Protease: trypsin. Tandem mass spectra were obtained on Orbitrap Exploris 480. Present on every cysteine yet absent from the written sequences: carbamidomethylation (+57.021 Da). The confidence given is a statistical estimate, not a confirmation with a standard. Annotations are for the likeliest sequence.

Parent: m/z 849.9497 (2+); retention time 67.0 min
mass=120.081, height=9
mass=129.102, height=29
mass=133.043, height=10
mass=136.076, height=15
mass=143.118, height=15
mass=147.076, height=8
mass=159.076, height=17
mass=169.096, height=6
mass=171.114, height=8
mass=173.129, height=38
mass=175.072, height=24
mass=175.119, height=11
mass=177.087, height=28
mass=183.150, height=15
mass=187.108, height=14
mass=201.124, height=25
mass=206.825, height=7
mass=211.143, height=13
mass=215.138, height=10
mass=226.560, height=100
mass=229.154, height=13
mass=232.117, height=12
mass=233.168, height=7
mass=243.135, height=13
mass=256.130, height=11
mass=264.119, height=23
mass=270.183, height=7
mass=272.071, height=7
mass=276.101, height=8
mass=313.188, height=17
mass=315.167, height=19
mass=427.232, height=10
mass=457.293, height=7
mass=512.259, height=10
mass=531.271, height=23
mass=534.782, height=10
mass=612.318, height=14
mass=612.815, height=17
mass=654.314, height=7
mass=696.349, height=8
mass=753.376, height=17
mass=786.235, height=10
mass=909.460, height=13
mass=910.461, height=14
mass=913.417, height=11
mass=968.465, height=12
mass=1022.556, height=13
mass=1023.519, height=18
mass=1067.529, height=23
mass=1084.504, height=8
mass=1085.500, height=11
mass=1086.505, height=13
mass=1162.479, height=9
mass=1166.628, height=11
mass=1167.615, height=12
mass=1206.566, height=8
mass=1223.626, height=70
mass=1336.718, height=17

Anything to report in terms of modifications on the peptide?
No modifications to list.

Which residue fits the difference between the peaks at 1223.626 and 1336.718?
The match is leucine or isoleucine (L/I): gap 113.092, residue mass 113.084.

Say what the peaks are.
159.076 [y2-H2O], 173.129 [a2], 177.087 [y2], 201.124 [b2], 264.119 [y3], 270.183 [int(VGI)], 313.188 [int(PSK)], 315.167 [b3], 427.232 [int(NPSK)], 612.318 [b12++], 612.815 [b12++ isotope], 654.314 [int(PSKPDE)], 968.465 [b9], 1067.529 [b10], 1223.626 [b12], 1336.718 [b13]

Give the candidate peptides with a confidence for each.
  SINPSKPDEVVGIVSSA: 99%

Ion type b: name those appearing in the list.
b2, b3, b9, b10, b12 and b13.

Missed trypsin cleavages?
The peptide contains none.